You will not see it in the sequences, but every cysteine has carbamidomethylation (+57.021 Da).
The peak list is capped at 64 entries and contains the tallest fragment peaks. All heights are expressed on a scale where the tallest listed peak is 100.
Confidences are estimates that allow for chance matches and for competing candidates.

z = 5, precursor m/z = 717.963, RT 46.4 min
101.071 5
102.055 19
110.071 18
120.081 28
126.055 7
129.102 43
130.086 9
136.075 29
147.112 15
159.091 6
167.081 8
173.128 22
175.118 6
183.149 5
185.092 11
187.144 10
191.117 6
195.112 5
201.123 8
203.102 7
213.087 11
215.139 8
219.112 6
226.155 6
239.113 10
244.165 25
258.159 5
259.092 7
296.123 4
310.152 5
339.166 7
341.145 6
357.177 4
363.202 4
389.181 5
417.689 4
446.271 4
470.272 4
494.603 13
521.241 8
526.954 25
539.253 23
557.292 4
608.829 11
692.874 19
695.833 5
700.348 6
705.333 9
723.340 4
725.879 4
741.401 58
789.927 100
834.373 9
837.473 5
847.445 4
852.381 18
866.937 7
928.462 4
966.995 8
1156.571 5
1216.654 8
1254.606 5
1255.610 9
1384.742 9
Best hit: THAAGTPSEPSATVTIEELDPPPAPTLTVDRESAK
Estimated confidence: highly likely
Modified residues: none; Intensity explained: 68%; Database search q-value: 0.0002; Neutral mass: 3584.779 Da
What each peak is:
101.071 5 ?
102.055 19 imm. E
110.071 18 imm. H
120.081 28 ?
126.055 7 ?
129.102 43 y1-H2O
130.086 9 y1-NH3
136.075 29 ?
147.112 15 y1
159.091 6 ?
167.081 8 internal PS-H2O
173.128 22 ?
175.118 6 ?
183.149 5 ?
185.092 11 internal PS
187.144 10 internal TI-CO
191.117 6 ?
195.112 5 internal PP
201.123 8 y2-NH3
203.102 7 ?
213.087 11 internal DP
215.139 8 internal TI
219.112 6 ?
226.155 6 ?
239.113 10 b2
244.165 25 ?
258.159 5 ?
259.092 7 internal EE
296.123 4 ?
310.152 5 b3
339.166 7 ?
341.145 6 ?
357.177 4 internal PSAT
363.202 4 internal PPPA
389.181 5 ?
417.689 4 b9-H2O²⁺
446.271 4 ?
470.272 4 ?
494.603 13 y14³⁺
521.241 8 b6-H2O
526.954 25 y15³⁺
539.253 23 b6
557.292 4 internal PSATVT
608.829 11 y11²⁺
692.874 19 y13²⁺
695.833 5 b15-H2O²⁺
700.348 6 ?
705.333 9 b8-H2O
723.340 4 b8
725.879 4 ?
741.401 58 y14²⁺
789.927 100 y15²⁺
834.373 9 b9-H2O
837.473 5 ?
847.445 4 y16²⁺
852.381 18 b9
866.937 7 ?
928.462 4 ?
966.995 8 ?
1156.571 5 ?
1216.654 8 y11
1254.606 5 ?
1255.610 9 ?
1384.742 9 y13

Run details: The protease here was trypsin. For these measurements the instrument was Q Exactive HF-X.